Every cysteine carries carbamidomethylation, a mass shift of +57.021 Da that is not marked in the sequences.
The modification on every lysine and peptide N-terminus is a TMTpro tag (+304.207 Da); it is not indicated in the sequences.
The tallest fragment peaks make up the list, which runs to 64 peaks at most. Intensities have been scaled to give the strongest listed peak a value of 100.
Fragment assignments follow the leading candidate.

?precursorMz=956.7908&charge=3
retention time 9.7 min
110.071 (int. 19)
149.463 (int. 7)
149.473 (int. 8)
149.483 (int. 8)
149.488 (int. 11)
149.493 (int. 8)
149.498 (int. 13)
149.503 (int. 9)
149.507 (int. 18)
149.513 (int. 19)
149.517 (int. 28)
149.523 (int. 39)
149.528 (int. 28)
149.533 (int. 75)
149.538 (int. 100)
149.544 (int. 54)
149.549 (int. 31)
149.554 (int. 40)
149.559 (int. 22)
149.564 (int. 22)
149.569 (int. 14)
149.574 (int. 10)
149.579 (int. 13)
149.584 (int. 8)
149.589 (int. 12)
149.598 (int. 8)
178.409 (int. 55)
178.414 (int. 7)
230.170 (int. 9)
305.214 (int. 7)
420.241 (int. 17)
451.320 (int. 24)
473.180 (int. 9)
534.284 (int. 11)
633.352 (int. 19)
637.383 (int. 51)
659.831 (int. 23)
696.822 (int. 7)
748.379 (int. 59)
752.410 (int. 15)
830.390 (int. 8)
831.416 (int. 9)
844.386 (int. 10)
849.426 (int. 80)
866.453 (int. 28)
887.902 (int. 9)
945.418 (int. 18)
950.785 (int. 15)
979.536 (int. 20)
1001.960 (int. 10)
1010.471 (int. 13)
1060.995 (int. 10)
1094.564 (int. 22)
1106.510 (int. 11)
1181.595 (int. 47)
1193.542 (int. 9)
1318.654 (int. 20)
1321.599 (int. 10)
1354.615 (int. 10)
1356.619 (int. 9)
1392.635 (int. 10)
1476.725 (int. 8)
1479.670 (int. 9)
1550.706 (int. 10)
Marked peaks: {"451.320": "y1", "637.383": "y3", "752.410": "y4", "866.453": "y5", "979.536": "y6", "1094.564": "y7", "1181.595": "y8", "1318.654": "y9", "659.831": "y9++", "1476.725": "y11", "1010.471": "y16++", "1060.995": "y17++", "420.241": "b1", "534.284": "b2", "633.352": "b3", "748.379": "b4", "849.426": "b5", "1106.510": "b7", "1193.542": "b8", "1321.599": "b9", "1392.635": "b10", "1479.670": "b11", "1550.706": "b12", "844.386": "b13++", "887.902": "b14++", "945.418": "b15++", "1001.960": "b16++", "831.416": "b5-H2O", "950.785": "prec-H2O+++", "473.180": "int PCSQ", "110.071": "imm(H)", "305.214": "tag ion"}
Candidate: DNVDTPCSQASAHSDLNDGEK (99%)
Theoretical neutral mass: 2867.3489 Da
Precursor mass error: +0.6 ppm
Explained intensity: 47%
Bonds covered: 18 of 20
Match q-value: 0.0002
Observed mass: 2867.351 Da
Residues whose order the peaks leave open: P6-C7, G19-E20

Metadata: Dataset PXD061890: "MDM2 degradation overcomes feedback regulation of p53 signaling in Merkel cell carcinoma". Sample species: Homo sapiens. The proteins had been digested by trypsin. For these measurements the instrument was Orbitrap Fusion Lumos and fragmentation was done by HCD.